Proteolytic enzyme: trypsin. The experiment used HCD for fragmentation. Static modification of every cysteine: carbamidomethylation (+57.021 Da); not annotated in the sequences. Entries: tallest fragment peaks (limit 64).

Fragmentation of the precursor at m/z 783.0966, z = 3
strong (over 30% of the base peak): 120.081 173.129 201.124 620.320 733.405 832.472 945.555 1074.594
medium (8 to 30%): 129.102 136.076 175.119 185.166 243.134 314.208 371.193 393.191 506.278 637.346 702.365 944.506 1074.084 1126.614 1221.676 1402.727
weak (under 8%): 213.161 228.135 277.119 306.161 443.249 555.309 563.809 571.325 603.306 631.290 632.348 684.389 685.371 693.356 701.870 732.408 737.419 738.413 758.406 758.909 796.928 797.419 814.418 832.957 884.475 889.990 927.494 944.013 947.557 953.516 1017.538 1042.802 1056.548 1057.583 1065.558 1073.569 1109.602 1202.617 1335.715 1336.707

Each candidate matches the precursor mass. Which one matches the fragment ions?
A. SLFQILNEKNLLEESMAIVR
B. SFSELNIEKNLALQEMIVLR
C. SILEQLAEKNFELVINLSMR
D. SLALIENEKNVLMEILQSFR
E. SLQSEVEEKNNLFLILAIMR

Which one? C, SILEQLAEKNFELVINLSMR. Number of matched b and y ions: 3 for A, 1 for B, 26 for C, 3 for D and 4 for E.

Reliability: 0.99
Marked peaks: 120.08 immonium F, 173.13 a2, 175.12 y1, 185.17 int LV-CO, 201.12 b2, 213.16 int LV, 228.14 int IN, 243.13 int LE, 277.12 int FE, 306.16 y2, 314.21 b3, 371.19 int LEQ, 393.19 y3, 443.25 b4, 506.28 y4, 563.81 b10++, 620.32 y5, 637.35 b11++, 684.39 b6, 693.36 b12-NH3++, 701.87 b12++, 702.37 b12++ M+1, 732.41 y12++, 733.41 y6, 737.42 b7-H2O, 738.41 b7-NH3, 758.41 b13++, 758.91 b13++ M+1, 796.93 y13++, 832.47 y7, 884.48 b8, 944.01 y16-H2O++, 944.51 y16-NH3++, 945.56 y8, 1017.54 y17++, 1057.58 y9-NH3, 1065.56 y18-NH3++, 1074.08 y18++, 1074.59 y9, 1126.61 b10, 1221.68 y10, 1335.72 y11, 1402.73 b12